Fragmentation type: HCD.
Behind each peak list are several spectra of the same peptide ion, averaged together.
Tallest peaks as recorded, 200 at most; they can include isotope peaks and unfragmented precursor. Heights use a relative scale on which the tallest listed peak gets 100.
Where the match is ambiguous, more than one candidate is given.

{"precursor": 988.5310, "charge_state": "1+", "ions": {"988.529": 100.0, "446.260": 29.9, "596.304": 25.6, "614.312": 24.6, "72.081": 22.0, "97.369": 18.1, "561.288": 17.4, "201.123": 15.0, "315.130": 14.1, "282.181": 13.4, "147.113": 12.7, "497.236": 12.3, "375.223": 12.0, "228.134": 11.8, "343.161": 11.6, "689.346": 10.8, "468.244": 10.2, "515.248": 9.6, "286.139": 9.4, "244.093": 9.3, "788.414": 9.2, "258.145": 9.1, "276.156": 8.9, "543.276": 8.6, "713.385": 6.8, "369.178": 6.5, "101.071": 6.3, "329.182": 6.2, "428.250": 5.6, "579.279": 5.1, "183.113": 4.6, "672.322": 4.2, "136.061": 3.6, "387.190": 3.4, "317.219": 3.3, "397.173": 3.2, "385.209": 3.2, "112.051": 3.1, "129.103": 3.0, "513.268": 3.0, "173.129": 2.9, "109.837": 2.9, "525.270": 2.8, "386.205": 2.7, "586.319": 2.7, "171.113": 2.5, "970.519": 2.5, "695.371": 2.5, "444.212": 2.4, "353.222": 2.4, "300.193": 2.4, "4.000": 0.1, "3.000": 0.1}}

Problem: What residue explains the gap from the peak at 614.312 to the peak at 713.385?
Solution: gap=99.073; residue=valine (V); residue mass=99.068

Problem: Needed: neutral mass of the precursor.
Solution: 987.524 Da, obtained as 1 × (m/z − 1.00728).

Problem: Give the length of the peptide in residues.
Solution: Residues: 9.

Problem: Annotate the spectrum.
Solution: 147.11: y1; 276.16: y2; 375.22: y3; 446.26: y4; 561.29: y5; 689.35: y6; 788.41: y7; 201.12: b2; 300.19: b3; 428.25: b4; 543.28: b5; 614.31: b6; 713.39: b7; 129.10: y1-H2O; 258.15: y2-H2O; 672.32: y6-NH3; 525.27: b5-H2O; 596.30: b6-H2O; 695.37: b7-H2O; 173.13: a2; 586.32: a6; 970.52: prec-H2O; 988.53: prec; 171.11: int. AV; 228.13: int. VQ; 244.09: int. QD; 286.14: int. DAV; 315.13: int. QDA; 329.18: int. TVQ; 343.16: int. VQD; 444.21: int. TVQD; 72.08: immonium V; 101.07: immonium Q

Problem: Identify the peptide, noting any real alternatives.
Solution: VTVQDAVEK (very high)